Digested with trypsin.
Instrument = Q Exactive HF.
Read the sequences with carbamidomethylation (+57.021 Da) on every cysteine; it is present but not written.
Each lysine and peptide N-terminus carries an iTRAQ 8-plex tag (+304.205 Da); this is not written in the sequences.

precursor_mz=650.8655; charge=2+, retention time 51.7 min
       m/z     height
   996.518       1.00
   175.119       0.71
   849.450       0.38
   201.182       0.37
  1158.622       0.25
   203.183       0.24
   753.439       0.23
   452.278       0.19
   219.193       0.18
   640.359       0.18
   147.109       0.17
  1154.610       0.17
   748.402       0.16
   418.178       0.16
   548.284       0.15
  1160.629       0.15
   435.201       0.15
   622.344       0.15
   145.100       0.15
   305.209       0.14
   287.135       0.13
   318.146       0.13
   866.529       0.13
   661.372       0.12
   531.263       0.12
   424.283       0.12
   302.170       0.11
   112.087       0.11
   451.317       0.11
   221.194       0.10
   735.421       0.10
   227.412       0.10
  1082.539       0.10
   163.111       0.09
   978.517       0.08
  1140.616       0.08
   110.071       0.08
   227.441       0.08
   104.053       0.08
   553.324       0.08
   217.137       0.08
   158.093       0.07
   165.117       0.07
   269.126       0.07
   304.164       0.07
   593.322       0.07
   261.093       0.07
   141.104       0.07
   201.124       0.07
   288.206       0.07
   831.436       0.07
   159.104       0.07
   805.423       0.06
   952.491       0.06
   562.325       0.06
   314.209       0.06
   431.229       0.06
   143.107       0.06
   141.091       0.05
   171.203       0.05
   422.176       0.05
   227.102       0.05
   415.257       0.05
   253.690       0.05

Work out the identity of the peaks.
y1 at 175.119; y2 at 304.164; y3 at 435.201; y4 at 548.284; y5 at 661.372; y6 at 748.402; y7 at 849.450; b1 at 452.278; b2 at 553.324; b3 at 640.359; b4 at 753.439; b5 at 866.529; y1-NH3 at 158.093; y2-NH3 at 287.135; y3-NH3 at 418.178; y4-NH3 at 531.263; y7-H2O at 831.436; b3-H2O at 622.344; a1 at 424.283; internal TSL at 302.170; internal SLL at 314.209; internal TSLL at 415.257; immonium M at 104.053; immonium R-NH3 at 112.087

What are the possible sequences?
- FTSLLMER | 99%

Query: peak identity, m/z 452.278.
Ion b1 is the peak at m/z 452.278: the first residue (F), charge 1+.

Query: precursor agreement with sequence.
Calculated m/z: 650.8655; error: +0.1 ppm.

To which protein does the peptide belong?
Tubulin alpha chain (TUBA8, A0A452FRG1), residues 193 to 200; number of other genes with the same peptide: 7.

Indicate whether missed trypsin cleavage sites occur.
No missed sites.